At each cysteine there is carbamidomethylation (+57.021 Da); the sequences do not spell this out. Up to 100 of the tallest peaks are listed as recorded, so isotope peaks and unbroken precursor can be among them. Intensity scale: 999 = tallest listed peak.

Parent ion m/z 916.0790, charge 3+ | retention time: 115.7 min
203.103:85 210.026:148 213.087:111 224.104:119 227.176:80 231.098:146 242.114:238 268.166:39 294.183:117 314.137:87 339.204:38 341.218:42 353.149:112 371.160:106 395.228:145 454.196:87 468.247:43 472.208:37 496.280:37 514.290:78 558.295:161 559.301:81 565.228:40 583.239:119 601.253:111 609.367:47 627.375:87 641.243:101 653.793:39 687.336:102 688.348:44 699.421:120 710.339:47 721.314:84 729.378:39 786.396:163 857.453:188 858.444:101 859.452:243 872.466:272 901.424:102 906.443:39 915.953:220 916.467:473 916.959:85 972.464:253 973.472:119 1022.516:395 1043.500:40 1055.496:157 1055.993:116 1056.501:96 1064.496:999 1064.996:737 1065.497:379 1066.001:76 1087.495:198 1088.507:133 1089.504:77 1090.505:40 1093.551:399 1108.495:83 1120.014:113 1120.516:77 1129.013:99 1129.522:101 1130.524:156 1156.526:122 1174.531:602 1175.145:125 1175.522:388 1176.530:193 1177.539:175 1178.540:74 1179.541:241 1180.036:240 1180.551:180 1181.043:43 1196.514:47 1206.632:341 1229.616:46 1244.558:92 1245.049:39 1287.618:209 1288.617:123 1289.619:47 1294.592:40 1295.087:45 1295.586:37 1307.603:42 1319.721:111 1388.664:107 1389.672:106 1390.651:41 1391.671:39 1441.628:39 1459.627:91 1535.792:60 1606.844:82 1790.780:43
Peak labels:
| m/z | ion |
|---|---|
| 294.183 | y2 +FK |
| 395.228 | y3 +T |
| 558.295 | y4 +Y |
| 687.336 | y5 +E |
| 857.453 | y7 +GL |
| 972.464 | y8 +D |
| 1087.495 | y9 +D |
| 1174.531 | y10 +S |
| 1287.618 | y11 +I |
| 1388.664 | y12 +T |
| 1064.496 | y19²⁺ |
| 1129.013 | y20²⁺ +E |
| 1179.541 | y21²⁺ +T |
| 1294.592 | y23²⁺ +TE |
| 1108.495 | b11 |
| 1459.627 | b14 +SYT |
| 1156.526 | y10-H2O |
| 1055.496 | y19-H2O²⁺ |
| 1120.014 | y20-H2O²⁺ |
| 242.114 | b3-H2O |
| 371.160 | b4-H2O |
| 472.208 | b5-H2O |
| 601.253 | b6-H2O |
| 1441.628 | b14-H2O |
| 203.103 | internal TT |
| 213.087 | internal TE-H2O |
| 231.098 | internal TE |
| 268.166 | internal PGL |
| 339.204 | internal PGLA |
| 559.301 | y4+i |
| 973.472 | y8+i |
| 1055.993 | y19-H2O²⁺+i |
| 1056.501 | y19-H2O²⁺+2i |
| 1064.996 | y19²⁺+i |
| 1065.497 | y19²⁺+2i |
| 1066.001 | y19²⁺+3i |
| 1088.507 | y9+i |
| 1089.504 | y9+2i |
| 1090.505 | y9+3i |
| 1120.516 | y20-H2O²⁺+i |
| 1129.522 | y20²⁺+i |
| 1180.036 | y21²⁺+i |
| 1288.617 | y11+i |
| 1289.619 | y11+2i |
| 1295.087 | y23²⁺+i |
| 1295.586 | y23²⁺+2i |
| 1389.672 | y12+i |
Match: GTTETEPGLAESYTISDDGLEYTFK and a sodium ion in place of a proton (+21.982 Da), position not fixed by the fragments
How sure: fairly high
Precursor neutral mass: 2745.215 Da

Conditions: Protease used: trypsin. Measured on Q Exactive.